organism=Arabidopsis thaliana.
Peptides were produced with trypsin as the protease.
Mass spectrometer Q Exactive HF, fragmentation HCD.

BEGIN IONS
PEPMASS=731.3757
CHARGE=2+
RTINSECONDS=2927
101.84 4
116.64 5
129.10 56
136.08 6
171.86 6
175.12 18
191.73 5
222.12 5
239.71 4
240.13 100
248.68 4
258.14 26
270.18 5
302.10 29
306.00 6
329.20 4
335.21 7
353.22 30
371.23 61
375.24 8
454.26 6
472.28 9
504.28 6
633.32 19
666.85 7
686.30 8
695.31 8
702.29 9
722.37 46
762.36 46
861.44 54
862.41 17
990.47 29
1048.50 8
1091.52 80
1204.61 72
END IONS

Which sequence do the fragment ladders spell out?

The precursor's neutral mass is 1460.737 Da, given m/z 731.3757 and charge 2+.

The y ladder begins at 19.018 (water plus a proton) and is read from the C-terminus:
y1 175.12: +156.10 = R
y3 375.24: +200.12 = a gap that may be L/I + S, or T + V (this step gives no order)
y4 504.28: +129.04 = E
y5 633.32: +129.04 = E
y6 762.36: +129.04 = E
y7 861.44: +99.08 = V
y8 990.47: +129.03 = E
y9 1091.52: +101.05 = T
y10 1204.61: +113.09 = L/I
Spacing between the final y ion and MH+: 257.13 = a gap that may be A + W, or E + K, or R + T (this step gives no order)

b series, reading in from the N-terminus, initial value a proton (1.007):
b2 258.14: +257.13 = a gap that may be A + W, or E + K, or R + T (this step gives no order)
b3 371.23: +113.09 = L/I
b4 472.28: +101.05 = T

So far the sequence reads {257.13}LTEVEEE{200.12}R, with masses in place of the unread parts. L = Leu or Ile.

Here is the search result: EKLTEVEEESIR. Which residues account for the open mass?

257.13 Da is EK, whose residues add up to 257.138.
200.12 Da is SI, whose residues add up to 200.116.
Whole peptide: calculated 1460.736 Da, measured 1460.737.

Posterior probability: 99%
Peak labels:
* 175.12 = y1
* 240.13 = b2-H2O
* 258.14 = b2
* 353.22 = b3-H2O
* 371.23 = b3
* 375.24 = y3
* 454.26 = b4-H2O
* 472.28 = b4
* 504.28 = y4
* 633.32 = y5
* 666.85 = y11++
* 722.37 = precursor-H2O++
* 762.36 = y6
* 861.44 = y7
* 990.47 = y8
* 1091.52 = y9
* 1204.61 = y10